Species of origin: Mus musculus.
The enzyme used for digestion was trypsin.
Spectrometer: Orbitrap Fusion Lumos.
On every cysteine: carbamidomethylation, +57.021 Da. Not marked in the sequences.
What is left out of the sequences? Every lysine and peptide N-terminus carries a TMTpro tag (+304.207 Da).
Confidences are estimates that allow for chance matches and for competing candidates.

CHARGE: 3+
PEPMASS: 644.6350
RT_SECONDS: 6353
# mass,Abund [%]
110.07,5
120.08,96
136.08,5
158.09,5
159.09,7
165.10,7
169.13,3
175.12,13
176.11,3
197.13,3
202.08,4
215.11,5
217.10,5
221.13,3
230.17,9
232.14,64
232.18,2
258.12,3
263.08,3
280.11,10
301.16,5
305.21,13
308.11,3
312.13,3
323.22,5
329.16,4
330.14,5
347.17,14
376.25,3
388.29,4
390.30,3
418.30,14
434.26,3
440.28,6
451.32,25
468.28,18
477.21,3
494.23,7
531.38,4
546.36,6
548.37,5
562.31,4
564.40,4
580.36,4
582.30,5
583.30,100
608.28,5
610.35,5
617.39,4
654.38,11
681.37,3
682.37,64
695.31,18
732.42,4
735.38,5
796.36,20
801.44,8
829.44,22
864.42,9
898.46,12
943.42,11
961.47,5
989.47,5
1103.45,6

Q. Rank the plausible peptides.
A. YDVFCFTSNFN(+0.98)GR
Confidence: very strong

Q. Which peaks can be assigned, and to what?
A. y1 175.12, y2 232.14, y3 347.17, y4 494.23, y5 608.28, y6 695.31, y7 796.36, y8 943.42, y9 1103.45, b1 468.28, b2 583.30, b3 682.37, b4 829.44, b5 989.47, y1-NH3 158.09, y2-NH3 215.11, y3-H2O 329.16, y3-NH3 330.14, y4-NH3 477.21, a1 440.28, a3 654.38, a4 801.44, a5 961.47, internal-SN 202.08, internal-FC-CO 280.11, internal-FC 308.11, immonium F 120.08, immonium Y 136.08, cleaved tag 305.21

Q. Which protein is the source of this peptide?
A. Hyaluronan and proteoglycan link protein 1 (Hapln1, Q9QUP5), residues 250 to 262.

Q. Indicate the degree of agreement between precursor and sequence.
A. Taking 644.6354 as the calculated m/z, the error equals -0.7 ppm.